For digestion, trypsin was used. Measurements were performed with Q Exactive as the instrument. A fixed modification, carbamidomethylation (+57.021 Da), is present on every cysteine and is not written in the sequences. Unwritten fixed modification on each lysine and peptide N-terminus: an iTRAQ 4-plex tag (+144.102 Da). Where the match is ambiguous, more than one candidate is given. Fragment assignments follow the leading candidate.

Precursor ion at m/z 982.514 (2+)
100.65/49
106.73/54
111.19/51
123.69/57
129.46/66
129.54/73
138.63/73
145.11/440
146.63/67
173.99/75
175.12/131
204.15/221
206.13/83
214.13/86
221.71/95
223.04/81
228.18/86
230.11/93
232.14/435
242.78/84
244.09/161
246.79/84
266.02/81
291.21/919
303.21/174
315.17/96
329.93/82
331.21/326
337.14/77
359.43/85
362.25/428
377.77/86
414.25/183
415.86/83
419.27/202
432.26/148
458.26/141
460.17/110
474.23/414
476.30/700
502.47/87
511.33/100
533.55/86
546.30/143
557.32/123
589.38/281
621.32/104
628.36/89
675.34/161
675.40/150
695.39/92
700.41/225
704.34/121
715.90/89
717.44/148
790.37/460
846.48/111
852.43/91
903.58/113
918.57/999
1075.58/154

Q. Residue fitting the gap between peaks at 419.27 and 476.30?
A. The residue matching the gap of 57.03 is glycine (G), residue mass 57.02.

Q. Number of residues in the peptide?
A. The peptide is 16 residues long.

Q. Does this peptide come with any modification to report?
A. None to report.

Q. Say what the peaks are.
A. 145.11 intact tag; 204.15 a1; 230.11 TQ internal; 232.14 b1; 244.09 NE internal; 291.21 y1; 303.21 a2; 331.21 b2; 362.25 y2; 414.25 b3-H2O; 419.27 y3; 432.26 b3; 460.17 TNED internal; 476.30 y4; 546.30 b4; 589.38 y5; 675.34 b5; 700.41 y6-NH3; 717.44 y6; 790.37 b6; 846.48 y7; 1075.58 y9

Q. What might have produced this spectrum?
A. SVTNEDVTQEQLGGAK
Match confidence: 0.99

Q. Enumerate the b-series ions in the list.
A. b1, b2, b3, b4, b5 and b6.

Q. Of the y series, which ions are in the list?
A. y1, y2, y3, y4, y5, y6, y7 and y9.